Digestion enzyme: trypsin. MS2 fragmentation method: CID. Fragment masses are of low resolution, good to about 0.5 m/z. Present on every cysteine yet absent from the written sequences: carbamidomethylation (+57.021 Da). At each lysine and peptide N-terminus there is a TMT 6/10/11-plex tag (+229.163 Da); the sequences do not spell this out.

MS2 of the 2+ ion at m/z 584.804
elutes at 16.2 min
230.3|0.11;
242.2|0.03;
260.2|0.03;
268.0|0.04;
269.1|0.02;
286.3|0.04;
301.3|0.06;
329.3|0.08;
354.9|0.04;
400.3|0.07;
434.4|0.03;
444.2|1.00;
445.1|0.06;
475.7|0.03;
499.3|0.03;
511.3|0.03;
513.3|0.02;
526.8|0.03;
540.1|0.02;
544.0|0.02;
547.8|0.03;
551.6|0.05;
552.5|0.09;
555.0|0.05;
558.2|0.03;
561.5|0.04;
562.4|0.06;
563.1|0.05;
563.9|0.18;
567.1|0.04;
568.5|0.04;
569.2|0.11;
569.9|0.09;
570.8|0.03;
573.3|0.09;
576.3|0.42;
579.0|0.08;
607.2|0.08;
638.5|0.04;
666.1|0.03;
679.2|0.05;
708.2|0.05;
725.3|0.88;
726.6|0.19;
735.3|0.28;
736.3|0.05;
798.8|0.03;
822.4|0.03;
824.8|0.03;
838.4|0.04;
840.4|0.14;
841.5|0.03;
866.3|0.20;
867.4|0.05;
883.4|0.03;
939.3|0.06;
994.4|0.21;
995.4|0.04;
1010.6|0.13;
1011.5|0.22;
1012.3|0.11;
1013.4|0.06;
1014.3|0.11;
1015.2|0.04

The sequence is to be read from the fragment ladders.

The precursor, m/z 584.804 with charge state 2+, has neutral mass 1167.593 Da.

With water plus a proton (19.018) as the starting point, the y ladder from the C-terminus reads:
y 434.4: +415.4 = a gap (residues unknown)
y 725.3: +290.9 = a gap that may be C(+57.02) + M, or Q + Y (this step gives no order)
y 840.4: +115.1 = D
Delta (MH+ - last y): 328.2 = V with the terminal +229.16

b series, N-terminal end first, starting from the mass of a proton (1.007):
b1 329.3: +328.3 = V with the terminal +229.16
b2 444.2: +114.9 = D
b3 607.2: +163.0 = Y
b4 735.3: +128.1 = Q
b5 866.3: +131.0 = M
b6 994.4: +128.1 = Q
Interval from the last b ion to the full peptide (MH+ less H2O): 156.2 = R

The peptide assignment is VDYQMQR, for which the calculated mass is 1167.591 Da.

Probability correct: 0.99
Assignments: b2 = 444.2, y5 = 725.3, b4 = 735.3, b6 = 994.4, b5 = 866.3, y6 = 840.4, b1 = 329.3, b3 = 607.2, a1 = 301.3, b2+i = 445.1, b4+i = 736.3, b5+i = 867.4, y5-NH3 = 708.2, b6+i = 995.4, y3 = 434.4, y6+i = 841.5, y6-H2O = 822.4